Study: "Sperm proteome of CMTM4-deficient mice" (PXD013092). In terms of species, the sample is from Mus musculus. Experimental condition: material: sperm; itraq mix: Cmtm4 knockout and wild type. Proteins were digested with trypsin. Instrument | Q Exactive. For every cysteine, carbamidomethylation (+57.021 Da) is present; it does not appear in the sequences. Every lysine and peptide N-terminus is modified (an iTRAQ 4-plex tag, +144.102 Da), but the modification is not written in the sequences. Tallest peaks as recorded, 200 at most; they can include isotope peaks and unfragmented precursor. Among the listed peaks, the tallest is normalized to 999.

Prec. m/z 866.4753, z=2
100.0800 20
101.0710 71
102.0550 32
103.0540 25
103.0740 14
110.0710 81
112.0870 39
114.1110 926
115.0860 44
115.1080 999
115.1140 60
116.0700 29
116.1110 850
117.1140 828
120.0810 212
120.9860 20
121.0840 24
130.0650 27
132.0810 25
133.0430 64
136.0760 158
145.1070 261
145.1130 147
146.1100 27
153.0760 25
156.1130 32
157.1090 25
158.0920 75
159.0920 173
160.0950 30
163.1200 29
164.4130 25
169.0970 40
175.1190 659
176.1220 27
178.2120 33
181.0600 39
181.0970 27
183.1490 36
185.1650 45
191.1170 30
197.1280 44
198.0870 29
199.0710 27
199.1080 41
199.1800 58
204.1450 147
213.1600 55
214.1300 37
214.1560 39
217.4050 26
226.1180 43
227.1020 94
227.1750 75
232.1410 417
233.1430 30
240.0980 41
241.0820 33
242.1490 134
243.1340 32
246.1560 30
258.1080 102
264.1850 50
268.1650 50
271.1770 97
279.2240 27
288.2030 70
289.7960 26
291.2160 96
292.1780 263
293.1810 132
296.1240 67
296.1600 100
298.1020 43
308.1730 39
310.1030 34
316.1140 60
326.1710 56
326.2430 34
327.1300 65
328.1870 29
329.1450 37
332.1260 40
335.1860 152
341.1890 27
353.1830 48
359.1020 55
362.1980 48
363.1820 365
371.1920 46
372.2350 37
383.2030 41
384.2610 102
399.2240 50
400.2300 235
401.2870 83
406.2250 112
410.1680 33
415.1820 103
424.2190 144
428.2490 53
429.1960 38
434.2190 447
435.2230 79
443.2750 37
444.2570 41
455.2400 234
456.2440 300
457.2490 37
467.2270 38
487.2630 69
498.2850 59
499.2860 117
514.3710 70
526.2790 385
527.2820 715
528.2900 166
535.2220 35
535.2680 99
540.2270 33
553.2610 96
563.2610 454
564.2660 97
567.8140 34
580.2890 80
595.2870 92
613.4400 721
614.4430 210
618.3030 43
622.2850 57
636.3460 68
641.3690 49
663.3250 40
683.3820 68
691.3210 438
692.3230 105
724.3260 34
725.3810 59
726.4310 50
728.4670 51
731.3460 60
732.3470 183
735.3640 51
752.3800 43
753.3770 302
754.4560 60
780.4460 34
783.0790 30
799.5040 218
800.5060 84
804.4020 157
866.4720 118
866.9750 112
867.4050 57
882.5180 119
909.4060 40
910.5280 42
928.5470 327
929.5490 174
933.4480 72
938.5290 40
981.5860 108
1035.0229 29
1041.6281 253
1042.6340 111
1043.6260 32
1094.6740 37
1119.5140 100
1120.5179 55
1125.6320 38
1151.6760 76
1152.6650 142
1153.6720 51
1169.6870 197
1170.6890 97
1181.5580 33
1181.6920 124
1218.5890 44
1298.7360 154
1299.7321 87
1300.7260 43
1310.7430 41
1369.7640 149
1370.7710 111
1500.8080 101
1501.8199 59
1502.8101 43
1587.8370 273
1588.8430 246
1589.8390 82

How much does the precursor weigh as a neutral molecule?
First m/z − 1.00728, then × 2: 1730.936 Da.

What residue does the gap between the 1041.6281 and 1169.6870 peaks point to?
Gap: 128.0589 | Match: glutamine (Q) | Residue mass: 128.0586

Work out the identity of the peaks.
175.12  y(1) +R
288.20  y(2) +L
401.29  y(3) +L
514.37  y(4) +I
613.44  y(5) +V
728.47  y(6) +D
799.50  y(7) +A
928.55  y(8) +E
1041.63  y(9) +I
1169.69  y(10) +Q
1298.74  y(11) +E
1369.76  y(12) +A
1500.81  y(13) +M
232.14  b(1) +S
363.18  b(2) +M
434.22  b(3) +A
563.26  b(4) +E
691.32  b(5) +Q
804.40  b(6) +I
933.45  b(7) +E
1119.51  b(9) +AD
1218.59  b(10) +V
157.11  y(1)-H2O
158.09  y(1)-NH3
271.18  y(2)-NH3
384.26  y(3)-NH3
910.53  y(8)-H2O
1151.68  y(10)-H2O
1152.67  y(10)-NH3
204.15  a(1)
335.19  a(2)
406.23  a(3)
535.27  a(4)
663.33  a(5)
866.47  p++
185.17  internal-VI-CO
199.18  internal-IL-CO
213.16  internal-VI
214.16  internal-QI-CO
227.18  internal-IL
240.10  internal-EQ-H2O
242.15  internal-QI
243.13  internal-IE
258.11  internal-EQ
298.10  internal-EAD-H2O
316.11  internal-EAD
326.24  internal-VIL
328.19  internal-DVI
329.15  internal-AEQ
332.13  internal-MAE
353.18  internal-EQI-H2O
371.19  internal-EQI
399.22  internal-ADVI
415.18  internal-EADV
429.20  internal-IEAD
101.07  imm Q
102.06  imm E
112.09  imm R-NH3
114.11  reporter ion
115.11  reporter ion
115.11  reporter ion
116.11  reporter ion
117.11  reporter ion
176.12  y(1) M+1
233.14  b(1) M+1
435.22  b(3) M+1
564.27  b(4) M+1
614.44  y(5) M+1
692.32  b(5) M+1
800.51  y(7) M+1
866.98  p++ M+1
929.55  y(8) M+1
1042.63  y(9) M+1
1120.52  b(9) M+1
1153.67  y(10)-NH3 M+1
1170.69  y(10) M+1
1299.73  y(11) M+1
1300.73  y(11) M+2
1370.77  y(12) M+1
1501.82  y(13) M+1

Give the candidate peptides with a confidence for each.
SMAEQIEADVILLR
Estimated probability: 99%
Competing matches: none close

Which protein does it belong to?
GTP-binding protein 1 (Gtpbp1, O08582), residues 122 to 135.

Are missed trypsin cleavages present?
No missed sites.

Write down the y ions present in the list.
y1, y2, y3, y4, y5, y6, y7, y8, y9, y10, y11, y12 and y13.

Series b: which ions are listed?
b1, b2, b3, b4, b5, b6, b7, b9 and b10.